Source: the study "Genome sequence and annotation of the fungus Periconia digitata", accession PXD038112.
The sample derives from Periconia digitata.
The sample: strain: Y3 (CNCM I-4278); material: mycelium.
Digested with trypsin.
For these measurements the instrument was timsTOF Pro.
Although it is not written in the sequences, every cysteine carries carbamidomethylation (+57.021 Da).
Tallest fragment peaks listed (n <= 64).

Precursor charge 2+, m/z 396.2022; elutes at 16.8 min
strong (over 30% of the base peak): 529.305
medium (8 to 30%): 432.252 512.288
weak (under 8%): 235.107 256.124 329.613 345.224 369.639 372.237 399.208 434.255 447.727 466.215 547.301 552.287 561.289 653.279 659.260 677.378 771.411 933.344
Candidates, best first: {"DFPSAVR": "90%"}
Modifications: none
Formula: C35H54N10O11
Mass error: -9.5 ppm
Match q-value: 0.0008
Species: Periconia digitata
Termini: one end was not made by the enzyme
Order not shown by the fragments: D1-F2, A5-R7
Ions assigned: a_2 = 235.11 | y_3 = 345.22 | y_4 = 432.25 | y_5-NH3 = 512.29 | y_5 = 529.31